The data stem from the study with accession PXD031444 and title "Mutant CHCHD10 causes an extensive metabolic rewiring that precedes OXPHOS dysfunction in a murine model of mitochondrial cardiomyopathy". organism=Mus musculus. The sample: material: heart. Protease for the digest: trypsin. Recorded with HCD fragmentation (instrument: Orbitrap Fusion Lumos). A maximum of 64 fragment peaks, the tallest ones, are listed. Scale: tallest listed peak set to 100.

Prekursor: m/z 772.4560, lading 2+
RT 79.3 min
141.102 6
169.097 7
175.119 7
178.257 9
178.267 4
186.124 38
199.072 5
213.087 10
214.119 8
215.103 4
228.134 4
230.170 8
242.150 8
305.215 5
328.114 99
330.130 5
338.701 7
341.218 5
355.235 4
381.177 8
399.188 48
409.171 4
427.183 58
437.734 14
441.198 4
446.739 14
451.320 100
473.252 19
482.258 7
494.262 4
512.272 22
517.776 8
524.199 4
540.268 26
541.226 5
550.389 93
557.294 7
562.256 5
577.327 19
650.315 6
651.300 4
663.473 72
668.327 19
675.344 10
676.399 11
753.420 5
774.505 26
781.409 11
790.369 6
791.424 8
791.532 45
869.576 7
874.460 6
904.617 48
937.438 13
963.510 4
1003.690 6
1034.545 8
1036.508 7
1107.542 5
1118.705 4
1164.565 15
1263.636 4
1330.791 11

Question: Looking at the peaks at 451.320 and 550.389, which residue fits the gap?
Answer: A residue mass of 99.068, that of valine (V), matches the observed gap of 99.069.

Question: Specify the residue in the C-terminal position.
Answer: Lysine, symbol K.

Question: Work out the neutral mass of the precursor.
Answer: Evaluating 2 × (m/z − 1.00728) gives 1542.897 Da.

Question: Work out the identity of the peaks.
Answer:
| m/z | ion |
|---|---|
| 186.124 | a(2) |
| 213.087 | int PD |
| 214.119 | b(2) |
| 215.103 | int DV |
| 242.150 | int LQ |
| 305.215 | whole tag |
| 328.114 | int PDD |
| 330.130 | int DDV |
| 341.218 | int VLQ |
| 355.235 | int LQL |
| 409.171 | b(4)-NH3 |
| 427.183 | int VPDD |
| 451.320 | y(1) |
| 524.199 | b(5)-NH3 |
| 540.268 | int PDDVL |
| 541.226 | b(5) |
| 550.389 | y(2) |
| 663.473 | y(3) |
| 668.327 | int PDDVLQ |
| 774.505 | y(4)-NH3 |
| 791.532 | y(4) |
| 904.617 | y(5) |
| 1003.690 | y(6) |
| 1118.705 | y(7) |
| 1330.791 | y(9) |

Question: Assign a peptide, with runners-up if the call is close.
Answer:
1. NVPDDVLQLVK[+304.2071], 99%

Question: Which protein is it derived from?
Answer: Dipeptidase 1 (Dpep1, P31428), residues 247 to 257.

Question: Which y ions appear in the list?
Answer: y1, y2, y3, y4, y5, y6, y7 and y9.

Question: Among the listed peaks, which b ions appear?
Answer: b2 and b5.

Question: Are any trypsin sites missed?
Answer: No, none.